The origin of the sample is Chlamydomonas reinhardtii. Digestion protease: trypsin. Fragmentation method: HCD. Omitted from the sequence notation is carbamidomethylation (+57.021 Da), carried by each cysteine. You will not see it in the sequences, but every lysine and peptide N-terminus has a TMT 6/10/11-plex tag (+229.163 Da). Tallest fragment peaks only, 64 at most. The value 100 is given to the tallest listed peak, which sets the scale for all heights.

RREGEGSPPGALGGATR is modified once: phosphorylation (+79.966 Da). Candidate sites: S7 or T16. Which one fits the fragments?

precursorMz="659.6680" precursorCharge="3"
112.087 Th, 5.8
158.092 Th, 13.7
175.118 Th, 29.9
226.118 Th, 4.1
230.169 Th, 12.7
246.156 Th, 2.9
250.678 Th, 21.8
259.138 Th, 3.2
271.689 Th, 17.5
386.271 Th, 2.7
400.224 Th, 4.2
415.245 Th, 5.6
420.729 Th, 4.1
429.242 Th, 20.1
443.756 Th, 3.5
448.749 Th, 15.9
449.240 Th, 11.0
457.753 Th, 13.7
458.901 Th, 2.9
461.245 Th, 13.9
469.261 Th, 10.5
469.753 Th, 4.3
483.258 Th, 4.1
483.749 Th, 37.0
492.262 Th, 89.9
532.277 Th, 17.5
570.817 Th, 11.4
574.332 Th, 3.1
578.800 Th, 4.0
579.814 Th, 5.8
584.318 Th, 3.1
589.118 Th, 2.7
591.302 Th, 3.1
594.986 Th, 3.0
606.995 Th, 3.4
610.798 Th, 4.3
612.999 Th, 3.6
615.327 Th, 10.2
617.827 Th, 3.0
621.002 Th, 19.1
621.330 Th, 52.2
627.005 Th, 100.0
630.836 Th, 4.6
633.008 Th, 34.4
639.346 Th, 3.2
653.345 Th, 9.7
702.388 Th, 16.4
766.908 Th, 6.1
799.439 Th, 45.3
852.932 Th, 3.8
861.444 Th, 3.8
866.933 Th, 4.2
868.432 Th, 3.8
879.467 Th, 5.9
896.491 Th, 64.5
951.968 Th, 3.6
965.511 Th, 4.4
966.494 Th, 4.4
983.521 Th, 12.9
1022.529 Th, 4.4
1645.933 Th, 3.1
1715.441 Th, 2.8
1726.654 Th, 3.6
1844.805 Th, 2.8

S7 is the site: RREGEGS(ph)PPGALGGATR. The signal assigned to y5 at 461.245, y8 at 702.388 and y9 at 799.439 is compatible with S7 and not with T16.

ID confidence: 0.99
Marked peaks: imm R-NH3 (112.087) | y1-NH3 (158.092) | y1 (175.118) | internal PGA (226.118) | cleaved tag (230.169) | y2-NH3 (259.138) | b2^2+ (271.689) | b1 (386.271) | y9^2+ (400.224) | b5-NH3^2+ (420.729) | b5^2+ (429.242) | y10^2+ (448.749) | b6-NH3^2+ (449.240) | b6^2+ (457.753) | y5 (461.245) | y11-H3PO4^2+ (483.258) | b7-H3PO4^2+ (492.262) | y6 (574.332) | b10-H3PO4^2+ (617.827) | p-H3PO4^3+ (627.005) | b11-H3PO4^2+ (653.345) | y8 (702.388) | b14-H3PO4^2+ (766.908) | y9 (799.439) | y10-NH3 (879.467) | y10 (896.491) | y11-H3PO4 (965.511) | b7-H3PO4 (983.521) | y12-H3PO4 (1022.529)